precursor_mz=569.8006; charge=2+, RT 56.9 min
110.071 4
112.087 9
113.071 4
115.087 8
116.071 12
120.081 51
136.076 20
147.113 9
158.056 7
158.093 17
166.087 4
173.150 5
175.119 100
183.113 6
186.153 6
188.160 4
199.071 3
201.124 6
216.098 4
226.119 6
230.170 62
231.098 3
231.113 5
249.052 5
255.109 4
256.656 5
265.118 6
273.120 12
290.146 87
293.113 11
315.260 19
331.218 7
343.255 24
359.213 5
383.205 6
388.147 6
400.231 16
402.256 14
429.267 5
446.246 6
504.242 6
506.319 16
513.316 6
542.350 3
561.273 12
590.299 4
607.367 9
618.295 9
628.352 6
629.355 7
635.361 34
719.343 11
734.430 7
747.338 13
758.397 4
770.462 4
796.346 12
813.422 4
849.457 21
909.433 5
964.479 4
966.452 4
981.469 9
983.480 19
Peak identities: 175.119 y1 +R, 290.146 y2 +D, 504.242 y4 +VD, 796.346 y6 +YE, 343.255 b1 +(+229.16)-I, 506.319 b2 +Y, 635.361 b3 +E, 734.430 b4 +V, 849.457 b5 +D, 964.479 b6 +D, 158.093 y1-NH3, 273.120 y2-NH3, 388.147 y3-NH3, 315.260 a1, 607.367 a3, 265.118 int. YE-CO, 293.113 int. YE, 112.087 immonium R-NH3, 136.076 immonium Y, 230.170 whole tag
Match: (+229.16)-IYEVDDR
Probability: 0.98
Elemental formula: C47[13C]4H80N11[15N]O17; Explained intensity: 59%; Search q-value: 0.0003; Organism: Drosophila melanogaster; Cleavage: one end was not made by the enzyme; Stretches of unproven order: none

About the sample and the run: The sample was taken from Drosophila melanogaster. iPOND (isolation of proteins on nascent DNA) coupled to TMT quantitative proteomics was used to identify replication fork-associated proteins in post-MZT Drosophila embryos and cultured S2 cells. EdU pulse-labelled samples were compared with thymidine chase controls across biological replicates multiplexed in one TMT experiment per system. Protease for the digest: trypsin. Fragmentation was done with HCD.